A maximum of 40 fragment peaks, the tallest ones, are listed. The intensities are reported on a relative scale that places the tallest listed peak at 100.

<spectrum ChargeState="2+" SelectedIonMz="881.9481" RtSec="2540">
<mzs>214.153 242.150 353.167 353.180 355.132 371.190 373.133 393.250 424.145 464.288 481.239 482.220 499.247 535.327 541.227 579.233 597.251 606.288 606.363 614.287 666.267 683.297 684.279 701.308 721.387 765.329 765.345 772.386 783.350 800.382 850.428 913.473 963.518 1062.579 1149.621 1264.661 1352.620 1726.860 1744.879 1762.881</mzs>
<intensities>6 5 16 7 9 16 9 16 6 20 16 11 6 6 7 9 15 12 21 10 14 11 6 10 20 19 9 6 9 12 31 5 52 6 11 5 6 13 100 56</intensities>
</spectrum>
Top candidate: QIEQDSVLEDAAAFVK
Match confidence: firm
Modified residues: none
Molecular formula: C77H123N19O28
Calculated mass: 1761.8785 Da
Precursor mass error: +1.8 ppm
Share of listed intensity explained: 64%
Bond coverage: 12 of 15
From protein: tRNA/rRNA methyltransferase (CCNA_01691, A0A0H3C8K3)
Residues: 336-351
Observed mass: 1761.882 Da
Order taken from the database: Q1-I2, F14-K16
Fragment matches:
a2	214.153
b2	242.150
b3-H2O	353.180
b3	371.190
y3	393.250
y4	464.288
b4-H2O	481.239
b4-NH3	482.220
b4	499.247
y5	535.327
b5-NH3	597.251
y6	606.363
b5	614.287
b6-H2O	683.297
b6-NH3	684.279
b6	701.308
y7	721.387
a7	772.386
b7-NH3	783.350
b7	800.382
y8	850.428
b8	913.473
y9	963.518
y10	1062.579
y11	1149.621
y12	1264.661
b13-H2O	1352.620
parent	1762.881

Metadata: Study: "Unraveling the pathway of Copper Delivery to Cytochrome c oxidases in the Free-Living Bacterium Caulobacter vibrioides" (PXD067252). Species sampled: Caulobacter vibrioides NA1000. Sample details: strain: NA1000; material: whole cells. Digestion protease: trypsin. MS instrument: timsTOF Pro.